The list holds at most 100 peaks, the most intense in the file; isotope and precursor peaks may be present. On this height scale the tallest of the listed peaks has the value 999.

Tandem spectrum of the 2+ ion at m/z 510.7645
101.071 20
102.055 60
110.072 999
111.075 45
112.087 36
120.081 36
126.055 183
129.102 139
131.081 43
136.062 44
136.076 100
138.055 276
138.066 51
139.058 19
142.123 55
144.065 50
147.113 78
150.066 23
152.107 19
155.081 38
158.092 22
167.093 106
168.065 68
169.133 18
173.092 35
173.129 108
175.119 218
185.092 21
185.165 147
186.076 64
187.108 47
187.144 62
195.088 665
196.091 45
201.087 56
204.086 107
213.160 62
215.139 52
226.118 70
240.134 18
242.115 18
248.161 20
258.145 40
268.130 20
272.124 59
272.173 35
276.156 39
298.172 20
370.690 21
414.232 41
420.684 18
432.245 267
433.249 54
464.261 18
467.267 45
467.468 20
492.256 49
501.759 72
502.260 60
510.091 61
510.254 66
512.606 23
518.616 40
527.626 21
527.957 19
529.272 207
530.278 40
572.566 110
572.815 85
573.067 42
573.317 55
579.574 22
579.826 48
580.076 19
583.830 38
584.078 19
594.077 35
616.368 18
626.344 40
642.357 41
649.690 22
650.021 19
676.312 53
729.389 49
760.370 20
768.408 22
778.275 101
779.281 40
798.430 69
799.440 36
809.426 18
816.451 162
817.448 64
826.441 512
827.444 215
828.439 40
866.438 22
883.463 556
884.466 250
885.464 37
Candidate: HGPSLPQER
Match confidence: confident
Not ruled out: n/a
Calculated mass: 1019.5148 Da
Precursor error: -0.4 ppm
Matched intensity: 52%
Bond coverage: 6 of 8
From protein: Capping protein-inhibiting regulator of actin dynamics (Cracd, Q5PR69)
Observed mass: 1019.514 Da
Order not fixed by the main ion series: P6-E8
Peak identities: 110.072 [imm H], 195.088 [b2], 883.463 [y8], 826.441 [y7], 884.466 [y8 M+1], 175.119 [y1], 827.444 [y7 M+1], 529.272 [y4], 167.093 [a2], 501.759 [parent-H2O++], 226.118 [int. PQ], 502.260 [parent-H2O++ M+1], 102.055 [imm E], 492.256 [b5], 729.389 [y6], 196.091 [b2 M+1], 111.075 [imm H M+1], 642.357 [y5], 530.278 [y4 M+1], 155.081 [int. GP], 885.464 [y8 M+2], 112.087 [imm R-NH3], 158.092 [y1-NH3], 866.438 [y8-NH3], 185.092 [int. PS], 101.071 [imm Q], 242.115 [int. GPS], 464.261 [a5]

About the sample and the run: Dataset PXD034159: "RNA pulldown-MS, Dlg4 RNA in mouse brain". The sample was obtained from Mus musculus. Sample conditions: material: brain lysate; extract: RNA pulldown eluate (biotin elution). The proteins underwent trypsin digestion. Analysis was carried out on Q Exactive HF.